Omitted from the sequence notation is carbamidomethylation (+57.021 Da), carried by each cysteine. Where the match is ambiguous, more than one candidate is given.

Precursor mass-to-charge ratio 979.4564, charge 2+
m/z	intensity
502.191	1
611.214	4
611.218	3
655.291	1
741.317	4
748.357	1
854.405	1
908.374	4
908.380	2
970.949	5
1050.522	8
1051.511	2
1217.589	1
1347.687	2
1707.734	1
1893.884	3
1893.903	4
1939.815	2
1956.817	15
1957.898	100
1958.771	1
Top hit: YGDQM[Oxidation]PSLPVLSYDNSR
Confidence: 0.90
Modified residues: oxidation on M5; Theoretical neutral mass: 1956.8887 Da; Precursor mass error: +4.9 ppm; Explained intensity: 77%; Backbone bonds with an ion: 4 of 16; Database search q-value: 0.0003; Measured neutral mass: 1956.898 Da
Fragment assignments: 611.214 -> b5+, 741.317 -> y6+, 854.405 -> y7+, 908.380 -> b8+, 970.949 -> precursor-NH3++, 1050.522 -> y9+, 1217.589 -> b11+, 1347.687 -> y12+, 1957.898 -> precursor+

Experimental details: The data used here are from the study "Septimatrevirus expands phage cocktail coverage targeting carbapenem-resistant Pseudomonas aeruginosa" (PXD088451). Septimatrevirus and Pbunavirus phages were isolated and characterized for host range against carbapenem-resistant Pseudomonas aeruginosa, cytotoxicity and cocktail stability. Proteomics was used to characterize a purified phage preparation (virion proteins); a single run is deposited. Proteolytic enzyme: trypsin. Which instrument? timsTOF HT.